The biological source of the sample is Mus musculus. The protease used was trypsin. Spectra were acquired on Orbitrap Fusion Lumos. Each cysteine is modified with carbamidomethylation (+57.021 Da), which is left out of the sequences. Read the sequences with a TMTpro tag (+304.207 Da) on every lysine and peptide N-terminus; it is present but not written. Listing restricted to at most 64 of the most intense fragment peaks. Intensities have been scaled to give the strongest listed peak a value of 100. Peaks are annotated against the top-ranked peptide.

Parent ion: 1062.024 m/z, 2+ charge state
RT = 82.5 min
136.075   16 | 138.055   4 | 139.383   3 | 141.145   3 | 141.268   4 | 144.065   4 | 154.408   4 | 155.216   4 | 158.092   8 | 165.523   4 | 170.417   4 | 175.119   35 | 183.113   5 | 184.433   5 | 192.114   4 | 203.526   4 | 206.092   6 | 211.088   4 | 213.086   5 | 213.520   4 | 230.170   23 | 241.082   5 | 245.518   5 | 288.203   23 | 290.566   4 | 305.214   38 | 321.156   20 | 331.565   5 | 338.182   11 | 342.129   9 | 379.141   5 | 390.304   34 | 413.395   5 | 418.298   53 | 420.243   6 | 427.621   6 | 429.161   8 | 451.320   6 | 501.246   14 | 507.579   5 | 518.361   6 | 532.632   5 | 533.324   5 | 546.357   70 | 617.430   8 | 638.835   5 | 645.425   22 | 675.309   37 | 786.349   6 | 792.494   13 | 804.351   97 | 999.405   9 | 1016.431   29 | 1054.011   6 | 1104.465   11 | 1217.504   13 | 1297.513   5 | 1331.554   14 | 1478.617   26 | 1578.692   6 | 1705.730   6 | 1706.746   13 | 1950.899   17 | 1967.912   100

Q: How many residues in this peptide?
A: 15 residues long.

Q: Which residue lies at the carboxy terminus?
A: The residue is arginine (R).

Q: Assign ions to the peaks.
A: immonium Y at 136.075 | y1-NH3 at 158.092 | y1 at 175.119 | internal PD at 213.086 | whole tag at 305.214 | y2-NH3 at 321.156 | y2 at 338.182 | internal PDE at 342.129 | a1 at 390.304 | b1 at 418.298 | internal SPDE at 429.161 | y3 at 501.246 | a2 at 518.361 | b2 at 546.357 | a3 at 617.430 | b3 at 645.425 | y5 at 675.309 | b4 at 792.494 | y6 at 804.351 | y8-NH3 at 999.405 | y8 at 1016.431 | y10 at 1217.504 | y11 at 1331.554 | y12 at 1478.617 | y14 at 1705.730

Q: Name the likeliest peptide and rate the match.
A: LQVFNNSPDESSYYR
Chance of being right: 0.99

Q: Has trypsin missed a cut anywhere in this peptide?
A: Zero.

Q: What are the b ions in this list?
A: b1, b2, b3 and b4.